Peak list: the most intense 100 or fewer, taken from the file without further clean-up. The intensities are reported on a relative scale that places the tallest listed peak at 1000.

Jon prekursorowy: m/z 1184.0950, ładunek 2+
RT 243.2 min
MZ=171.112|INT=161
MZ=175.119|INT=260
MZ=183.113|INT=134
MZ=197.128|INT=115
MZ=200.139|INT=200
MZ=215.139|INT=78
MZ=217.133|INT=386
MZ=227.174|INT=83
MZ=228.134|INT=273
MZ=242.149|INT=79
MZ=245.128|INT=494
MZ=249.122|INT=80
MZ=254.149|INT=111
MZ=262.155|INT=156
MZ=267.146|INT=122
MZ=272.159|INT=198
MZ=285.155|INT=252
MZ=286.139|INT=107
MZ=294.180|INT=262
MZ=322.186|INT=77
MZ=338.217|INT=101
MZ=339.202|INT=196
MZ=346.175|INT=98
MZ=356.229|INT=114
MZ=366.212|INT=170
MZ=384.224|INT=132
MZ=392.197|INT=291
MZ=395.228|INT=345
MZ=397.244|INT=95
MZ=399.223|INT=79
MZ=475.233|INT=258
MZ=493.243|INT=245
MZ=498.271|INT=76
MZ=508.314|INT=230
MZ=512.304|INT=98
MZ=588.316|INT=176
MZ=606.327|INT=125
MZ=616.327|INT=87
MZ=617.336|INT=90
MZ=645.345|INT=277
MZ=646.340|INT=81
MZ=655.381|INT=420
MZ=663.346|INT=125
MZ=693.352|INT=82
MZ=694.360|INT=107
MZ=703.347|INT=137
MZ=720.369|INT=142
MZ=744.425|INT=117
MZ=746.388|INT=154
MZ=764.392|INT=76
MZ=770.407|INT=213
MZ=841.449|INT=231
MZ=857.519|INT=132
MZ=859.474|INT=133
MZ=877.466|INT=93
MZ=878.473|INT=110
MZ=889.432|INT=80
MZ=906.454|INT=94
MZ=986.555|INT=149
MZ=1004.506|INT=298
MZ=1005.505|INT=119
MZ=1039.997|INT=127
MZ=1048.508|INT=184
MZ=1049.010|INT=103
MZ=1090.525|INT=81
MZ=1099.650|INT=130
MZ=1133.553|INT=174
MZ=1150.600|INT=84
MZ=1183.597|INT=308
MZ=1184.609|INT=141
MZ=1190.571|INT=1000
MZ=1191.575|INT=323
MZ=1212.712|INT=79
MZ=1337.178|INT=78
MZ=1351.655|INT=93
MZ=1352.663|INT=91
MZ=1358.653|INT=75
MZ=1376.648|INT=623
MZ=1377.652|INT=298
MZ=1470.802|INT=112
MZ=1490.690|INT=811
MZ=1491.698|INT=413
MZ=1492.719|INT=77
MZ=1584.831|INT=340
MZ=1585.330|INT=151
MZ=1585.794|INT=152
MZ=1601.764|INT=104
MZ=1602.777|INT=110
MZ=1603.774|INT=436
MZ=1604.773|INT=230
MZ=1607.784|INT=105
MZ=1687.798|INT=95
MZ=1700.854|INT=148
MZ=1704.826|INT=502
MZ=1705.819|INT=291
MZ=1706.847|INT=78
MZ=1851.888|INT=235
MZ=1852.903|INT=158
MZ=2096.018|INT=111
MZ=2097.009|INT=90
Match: GLTPFFTLNWGEYADFLTFK
Est. probability: 90%
Precursor error: +5.5 ppm
Matched intensity: 66%
Backbone bonds with an ion: 16 of 19
Order not shown by the fragments: G1-L2, P4-F5, F19-K20
Fragment assignments: b2 at 171.112, int LT-H2O at 197.128, int LN-CO at 200.139, int LT at 215.139, int PF-CO at 217.133, int LN at 228.134, int PF at 245.128, int FT at 249.122, b3-H2O at 254.149, b3 at 272.159, y2 at 294.180, int TPF at 346.175, int PFF at 392.197, y3 at 395.228, int TPFF at 493.243, b5-H2O at 498.271, y4 at 508.314, int PFFTL at 606.327, b6-H2O at 645.345, y5 at 655.381, b6 at 663.346, int PFFTLN at 720.369, b7-H2O at 746.388, b7 at 764.392, y6 at 770.407, y7 at 841.449, b8-H2O at 859.474, y8 at 1004.506, y8 iso1 at 1005.505, y17-NH3++ at 1039.997, y17++ at 1048.508, y17++ iso1 at 1049.010, y18-NH3++ at 1090.525, y9 at 1133.553, y10 at 1190.571, y10 iso1 at 1191.575, y11-H2O at 1358.653, y11 at 1376.648, y11 iso1 at 1377.652, y12 at 1490.690, y12 iso1 at 1491.698, y13 at 1603.774, y13 iso1 at 1604.773, y14-NH3 at 1687.798, y14 at 1704.826, y14 iso1 at 1705.819, y15 at 1851.888, y15 iso1 at 1852.903, y17 at 2096.018, y17 iso1 at 2097.009

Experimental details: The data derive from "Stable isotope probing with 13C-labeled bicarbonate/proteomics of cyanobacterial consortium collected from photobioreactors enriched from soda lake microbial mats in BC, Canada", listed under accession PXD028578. Conditions of this sample: organism: cyanobacterial consortium (Candidatus Phormidium alkaliphilum with heterotrophic bacteria); material: cell pellet; treatment: 13C-bicarbonate (2% 13C); setting: stirred photobioreactor, 16:8 h light:dark. Cleavage enzyme: trypsin. Spectra from Q Exactive, fragmentation method HCD.